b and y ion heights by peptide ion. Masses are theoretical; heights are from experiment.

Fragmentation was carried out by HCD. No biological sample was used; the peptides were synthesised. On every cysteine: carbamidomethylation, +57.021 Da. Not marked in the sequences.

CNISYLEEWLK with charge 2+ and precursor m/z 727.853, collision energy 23
BEGIN PEAKS
147.113[12] <y1>
260.197[9] <y2>
275.081[66] <b2>
388.165[61] <b3>
446.276[8] <y3>
475.197[17] <b4>
575.319[15] <y4>
638.260[6] <b5>
704.361[24] <y5>
751.344[5] <b6>
817.445[32] <y6>
880.387[2] <b7>
980.509[38] <y7>
1009.430[4] <b8>
1067.541[100] <y8>
1180.625[35] <y9>
1195.509[2] <b9>
1294.668[1] <y10>
1308.593[2] <b10>
END PEAKS

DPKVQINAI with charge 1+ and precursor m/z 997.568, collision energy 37
BEGIN PEAKS
213.087[69] <b2>
341.182[100] <b3>
440.250[94] <b4>
568.309[41] <b5>
END PEAKS

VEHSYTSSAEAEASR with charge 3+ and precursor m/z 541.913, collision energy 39
BEGIN PEAKS
175.119[37] <y1>
229.118[3] <b2>
262.151[22] <y2>
267.138[1] <y5++>
333.188[65] <y3>
359.164[5] <b6++>
366.177[30] <b3>
367.177[4] <y7++>
446.196[1] <b8++>
453.209[21] <b4>
454.209[3] <y9++>
462.231[60] <y4>
533.268[100] <y5>
616.273[12] <b5>
662.310[53] <y6>
698.310[1] <y13++>
717.320[10] <b6>
733.348[18] <y7>
804.352[4] <b7>
820.380[8] <y8>
891.384[3] <b8>
907.412[3] <y9>
962.421[2] <b9>
1091.464[1] <b10>
END PEAKS

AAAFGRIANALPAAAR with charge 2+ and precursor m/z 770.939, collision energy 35
BEGIN PEAKS
143.081[34] <b2>
175.119[100] <y1>
214.119[47] <b3>
246.156[10] <y2>
317.193[9] <y3>
361.187[8] <b4>
379.719[1] <b8++>
388.230[7] <y4>
418.208[3] <b5>
436.741[13] <b9++>
472.259[20] <b10++>
484.288[2] <y10++>
485.283[71] <y5>
528.801[3] <b11++>
562.338[6] <y11++>
574.310[26] <b6>
577.327[4] <b12++>
590.849[9] <y12++>
598.367[21] <y6>
612.846[2] <b13++>
664.383[7] <y13++>
669.404[20] <y7>
687.394[4] <b7>
699.902[7] <y14++>
735.420[4] <y15++>
758.431[6] <b8>
783.447[36] <y8>
854.484[65] <y9>
872.474[12] <b9>
943.511[40] <b10>
967.568[47] <y10>
1056.595[64] <b11>
1153.648[1] <b12>
1180.691[1] <y12>
1224.685[7] <b13>
1295.722[8] <b14>
1366.759[14] <b15>
END PEAKS

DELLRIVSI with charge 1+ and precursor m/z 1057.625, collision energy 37
BEGIN PEAKS
219.134[4] <y2>
245.077[100] <b2>
358.161[93] <b3>
471.245[24] <b4>
587.388[8] <y5>
627.346[38] <b5>
700.472[17] <y6>
740.430[5] <b6>
813.556[23] <y7>
839.499[8] <b7>
942.598[46] <y8>
END PEAKS

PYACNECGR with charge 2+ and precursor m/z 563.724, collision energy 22
BEGIN PEAKS
175.119[2] <y1>
232.140[3] <y2>
261.123[46] <b2>
332.160[19] <b3>
392.171[12] <y3>
492.191[2] <b4>
515.197[15] <y8++>
521.214[3] <y4>
635.257[12] <y5>
735.277[2] <b6>
795.287[32] <y6>
866.324[100] <y7>
1029.388[23] <y8>
END PEAKS

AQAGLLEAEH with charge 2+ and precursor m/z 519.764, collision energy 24
BEGIN PEAKS
156.077[7] <y1>
200.103[100] <b2>
271.140[27] <b3>
285.119[4] <y2>
299.645[1] <y5++>
328.162[4] <b4>
356.156[9] <y3>
384.698[1] <y7++>
420.217[2] <y8++>
441.246[8] <b5>
484.246[7] <y9++>
485.199[13] <y4>
554.330[3] <b6>
598.283[22] <y5>
683.372[1] <b7>
711.367[5] <y6>
754.409[1] <b8>
768.389[26] <y7>
839.426[66] <y8>
883.452[1] <b9>
967.484[1] <y9>
END PEAKS